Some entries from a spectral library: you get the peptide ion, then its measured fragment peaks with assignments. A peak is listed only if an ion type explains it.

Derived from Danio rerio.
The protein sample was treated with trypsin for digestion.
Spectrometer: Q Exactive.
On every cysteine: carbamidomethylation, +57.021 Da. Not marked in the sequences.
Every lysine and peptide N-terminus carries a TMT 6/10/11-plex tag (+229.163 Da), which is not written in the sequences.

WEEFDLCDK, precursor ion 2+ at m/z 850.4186
230.1702;100 (intact tag)
376.2768;46 (y1+)
388.2550;13 (a1+)
416.2513;14 (b1+)
545.2957;15 (b2+)
674.3312;13 (b3+)
764.4206;20 (y4+)
936.4316;55 (b5+)
ID confidence: almost certain

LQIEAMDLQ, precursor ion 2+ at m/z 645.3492
147.0766;100 (y1+)
230.1706;90 (intact tag)
343.2537;27 (b1+)
471.3141;52 (b2+)
713.4412;46 (b4+)
1030.5436;40 (b7+)
ID confidence: almost certain